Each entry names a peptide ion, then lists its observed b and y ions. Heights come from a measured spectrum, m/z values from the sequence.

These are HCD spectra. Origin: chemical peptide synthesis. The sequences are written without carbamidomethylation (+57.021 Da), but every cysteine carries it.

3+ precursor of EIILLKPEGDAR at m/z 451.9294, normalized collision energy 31
[644.300:1.000](y6) [246.156:0.427](y2)
[175.119:0.343](y1) [386.701:0.312](y7^2)
[322.654:0.189](y6^2) [243.134:0.180](b2)
[556.327:0.179](y10^2) [499.785:0.171](y9^2)
[443.243:0.128](y8^2) [772.395:0.111](y7)
[418.204:0.092](y4) [885.479:0.044](y8)
[356.218:0.015](b3) [612.869:0.014](y11^2)
[181.095:0.009](y3^2) [274.127:0.009](y5^2)
[998.563:0.003](y9)

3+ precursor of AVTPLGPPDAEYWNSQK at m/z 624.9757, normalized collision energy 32
[171.113:1.000](b2) [147.113:0.748](y1)
[476.246:0.707](y4) [825.389:0.575](y6)
[662.326:0.549](y5) [272.160:0.504](b3)
[954.432:0.303](y7) [362.203:0.281](y3)
[667.804:0.238](y11^2) [801.383:0.193](y14^2)
[539.319:0.180](b6) [1237.548:0.176](y10)
[919.488:0.174](b10) [275.171:0.150](y2)
[848.451:0.107](b9) [1334.601:0.102](y11)
[1140.496:0.078](y9) [1504.707:0.078](y13)
[1025.469:0.063](y8) [636.372:0.054](b7)
[851.907:0.049](y15^2) [1391.623:0.045](y12)
[696.315:0.043](y12^2) [138.089:0.039](y2^2)
[331.666:0.033](y5^2) [1048.531:0.021](b11)
[1211.594:0.007](b12)

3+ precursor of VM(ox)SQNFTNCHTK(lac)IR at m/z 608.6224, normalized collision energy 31
[1000.499:1.000](y7) [288.203:0.863](y2)
[175.119:0.762](y1) [589.367:0.591](y4)
[726.426:0.397](y5) [247.111:0.390](b2)
[488.319:0.251](y3) [576.245:0.180](b5)
[363.716:0.128](y5^2) [886.456:0.121](y6)
[334.143:0.103](b3) [824.361:0.032](b7)

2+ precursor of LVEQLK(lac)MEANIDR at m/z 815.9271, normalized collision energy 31
[848.393:1.000](y7) [175.119:0.925](y1)
[1048.509:0.825](y8) [213.160:0.613](b2)
[717.353:0.608](y6) [588.310:0.465](y5)
[1161.593:0.426](y9) [517.273:0.297](y4)
[470.261:0.253](b4) [583.345:0.223](b5)
[1418.694:0.205](y11) [342.202:0.176](b3)
[759.385:0.167](y12^2) [290.146:0.159](y2)
[581.300:0.127](y9^2) [403.230:0.087](y3)
[524.758:0.084](y8^2) [1289.652:0.081](y10)
[522.276:0.060](b8^2) [1341.708:0.056](b11)
[557.794:0.049](b9^2) [1114.581:0.045](b9)
[914.502:0.024](b7) [783.461:0.023](b6)
[392.234:0.022](b6^2) [1456.735:0.007](b12)

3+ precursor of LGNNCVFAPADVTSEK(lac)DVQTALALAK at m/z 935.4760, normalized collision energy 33
[1029.594:1.000](y10) [218.150:0.767](y2)
[402.271:0.669](y4) [815.499:0.649](y8)
[1229.710:0.625](y11) [687.440:0.582](y7)
[331.234:0.538](y3) [914.567:0.490](y9)
[1445.785:0.417](y13) [147.113:0.357](y1)
[586.392:0.355](y6) [515.355:0.332](y5)
[1358.753:0.233](y12) [1546.832:0.217](y14)
[399.199:0.179](b4) [285.156:0.098](b3)
[965.012:0.088](y18^2) [615.359:0.066](y11^2)
[171.113:0.030](b2)

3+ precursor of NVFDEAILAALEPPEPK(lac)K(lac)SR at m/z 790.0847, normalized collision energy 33
[1082.584:1.000](y8) [541.796:0.959](y8^2)
[759.436:0.304](y5) [985.531:0.275](y7)
[493.269:0.144](y7^2) [790.438:0.136](y13^2)
[789.378:0.118](b7) [380.222:0.112](y5^2)
[214.119:0.108](b2) [1211.627:0.103](y9)
[676.294:0.090](b6) [175.119:0.076](y1)
[902.462:0.063](b8) [888.479:0.052](y6)
[1044.536:0.051](b10) [973.499:0.049](b9)
[1324.711:0.039](y10) [605.257:0.038](b5)
[262.151:0.032](y2) [361.187:0.030](b3)
[462.267:0.029](y3) [1466.785:0.024](y12)
[476.214:0.022](b4) [1395.748:0.021](y11)
[662.383:0.013](y4)

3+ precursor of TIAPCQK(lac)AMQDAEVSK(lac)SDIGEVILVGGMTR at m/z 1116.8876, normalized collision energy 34
[1131.619:1.000](y11) [521.250:0.829](y5)
[733.403:0.451](y7) [846.487:0.409](y8)
[620.318:0.407](y6) [175.119:0.312](y1)
[1446.762:0.309](y14) [215.139:0.271](b2)
[1244.703:0.262](y12) [945.555:0.261](y9)
[1359.730:0.190](y13) [1074.598:0.163](y10)
[1733.910:0.125](y16) [464.229:0.107](y4)
[286.176:0.098](b3) [276.167:0.081](y2)
[1052.980:0.080](b18^2)

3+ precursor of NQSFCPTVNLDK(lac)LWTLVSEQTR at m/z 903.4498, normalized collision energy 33
[933.500:1.000](y8) [1119.579:0.915](y9)
[719.368:0.914](y6) [620.300:0.770](y5)
[832.452:0.569](y7) [175.119:0.552](y1)
[243.109:0.369](b2) [533.268:0.250](y4)
[1232.663:0.218](y10) [404.225:0.151](y3)
[330.141:0.148](b3) [276.167:0.091](y2)
[1547.806:0.086](y12) [1432.779:0.066](y11)
[477.209:0.052](b4) [360.188:0.045](y6^2)
[738.843:0.038](b12^2)

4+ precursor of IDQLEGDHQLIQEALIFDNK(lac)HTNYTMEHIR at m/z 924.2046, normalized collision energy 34
[939.434:1.000](y14^2) [1149.553:0.934](b10)
[1164.547:0.908](y9) [1301.606:0.890](y10)
[995.976:0.803](y15^2) [1262.638:0.795](b11)
[357.177:0.605](b3) [1036.469:0.584](b9)
[1063.499:0.526](y8) [175.119:0.520](y1)
[1052.518:0.495](y16^2) [786.393:0.471](y6)
[425.262:0.455](y3) [808.386:0.395](y12^2)
[949.456:0.361](y7) [1152.557:0.360](y18^2)
[229.118:0.326](b2) [229.120:0.326](y5^3)
[1088.036:0.323](y17^2) [865.899:0.295](y13^2)
[760.373:0.245](b13^2) [685.345:0.206](y5)
[288.203:0.186](y2) [651.306:0.186](y10^2)
[554.305:0.182](y4) [575.280:0.177](b10^2)
[1216.587:0.159](y19^2) [518.738:0.153](b9^2)
[470.261:0.151](b4) [695.852:0.149](b12^2)
[1615.765:0.141](y12) [1877.860:0.135](y14)
[908.411:0.118](b8) [1265.632:0.113](b21^2)
[1501.722:0.110](y11) [795.892:0.109](b14^2)
[1590.776:0.109](b14) [1730.792:0.104](y13)
[1390.696:0.100](b12) [1519.739:0.091](b13)
[1519.743:0.091](y24^2) [1273.129:0.072](y20^2)
[771.352:0.069](b7) [751.364:0.061](y11^2)
[1703.860:0.061](b15) [599.304:0.051](b5)

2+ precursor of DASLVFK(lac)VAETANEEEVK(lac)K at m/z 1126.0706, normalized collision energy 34
[347.229:1.000](y2) [387.187:0.814](b4)
[274.103:0.710](b3) [1248.595:0.608](y10)
[1319.633:0.556](y11) [187.071:0.433](b2)
[486.256:0.407](b5) [575.340:0.404](y4)
[147.113:0.402](y1)

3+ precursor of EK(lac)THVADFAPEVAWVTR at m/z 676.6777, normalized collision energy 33
[957.515:1.000](y8) [731.420:0.577](y6)
[632.352:0.561](y5) [1071.510:0.389](b9)
[479.261:0.386](y8^2) [860.462:0.383](y7)
[561.314:0.366](y4) [853.405:0.337](b7)
[1000.473:0.305](b8) [175.119:0.175](y1)
[667.341:0.168](b5) [375.235:0.123](y3)
[568.273:0.120](b4) [427.206:0.117](b7^2)
[738.378:0.090](b6) [276.167:0.062](y2)
[500.740:0.047](b8^2) [1297.606:0.042](b11)
[1028.552:0.033](y9) [536.259:0.028](b9^2)
[330.166:0.022](b2) [431.214:0.012](b3)
[369.693:0.011](b6^2) [514.780:0.011](y9^2)
[281.161:0.009](y4^2)